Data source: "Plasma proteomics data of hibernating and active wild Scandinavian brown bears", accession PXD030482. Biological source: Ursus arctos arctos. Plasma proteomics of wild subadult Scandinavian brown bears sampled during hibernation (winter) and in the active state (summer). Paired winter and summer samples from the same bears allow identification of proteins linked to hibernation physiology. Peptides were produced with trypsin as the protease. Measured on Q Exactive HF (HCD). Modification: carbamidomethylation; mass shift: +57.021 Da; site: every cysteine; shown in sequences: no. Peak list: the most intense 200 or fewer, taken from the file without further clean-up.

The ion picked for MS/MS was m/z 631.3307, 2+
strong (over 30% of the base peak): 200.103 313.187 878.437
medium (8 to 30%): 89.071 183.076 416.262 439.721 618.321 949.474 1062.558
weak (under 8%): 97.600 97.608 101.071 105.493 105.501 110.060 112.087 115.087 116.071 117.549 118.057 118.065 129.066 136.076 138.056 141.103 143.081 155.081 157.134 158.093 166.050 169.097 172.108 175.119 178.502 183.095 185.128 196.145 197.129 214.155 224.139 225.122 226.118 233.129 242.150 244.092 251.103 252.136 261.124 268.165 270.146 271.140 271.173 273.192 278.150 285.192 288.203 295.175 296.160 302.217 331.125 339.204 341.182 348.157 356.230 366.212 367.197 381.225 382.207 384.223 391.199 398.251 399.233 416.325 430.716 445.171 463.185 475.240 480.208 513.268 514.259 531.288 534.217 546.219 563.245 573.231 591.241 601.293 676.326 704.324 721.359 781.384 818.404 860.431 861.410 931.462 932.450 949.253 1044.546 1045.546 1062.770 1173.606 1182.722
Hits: {"AQLAPYSDQLR": "near certain, 99%"}
Modified residues: none | Elemental formula: C55H88N16O18 | Calculated monoisotopic mass: 1260.6463 Da | Mass error: +0.5 ppm | Intensity explained: 87% | Bonds covered: 9 of 10 | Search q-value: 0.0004 | Protein match: Apolipoprotein A-I (APOA1, A0A452S0P0) | Residues: 184-194 | Residues the ladder does not order: A1-Q2
Fragment matches: 101.07 (imm(Q)) | 112.09 (imm(R-NH3)) | 136.08 (imm(Y)) | 141.10 (int. AP-CO) | 157.13 (int. LA-CO) | 158.09 (y1-NH3) | 169.10 (int. AP) | 172.11 (a2) | 175.12 (y1) | 183.08 (b2-NH3) | 185.13 (int. LA) | 200.10 (b2) | 214.16 (int. QL-CO) | 233.13 (int. PY-CO) | 242.15 (int. QL) | 244.09 (int. DQ) | 251.10 (int. YS) | 261.12 (int. PY) | 271.17 (y2-NH3) | 285.19 (a3) | 288.20 (y2) | 295.18 (b3-H2O) | 296.16 (b3-NH3) | 313.19 (b3) | 331.13 (int. SDQ) | 348.16 (int. PYS) | 356.23 (a4) | 366.21 (b4-H2O) | 367.20 (b4-NH3) | 384.22 (b4) | 391.20 (y6++) | 398.25 (y3-H2O) | 399.23 (y3-NH3) | 416.26 (y3) | 430.72 (y7-H2O++) | 439.72 (y7++) | 463.19 (int. PYSD) | 475.24 (y8++) | 514.26 (y4-NH3) | 531.29 (y4) | 591.24 (int. PYSDQ) | 601.29 (y5-NH3) | 618.32 (y5) | 704.32 (int. PYSDQL) | 781.38 (y6) | 860.43 (y7-H2O) | 861.41 (y7-NH3) | 878.44 (y7) | 931.46 (y8-H2O) | 932.45 (y8-NH3) | 949.47 (y8) | 1044.55 (y9-H2O) | 1045.55 (y9-H2O isotope) | 1062.56 (y9)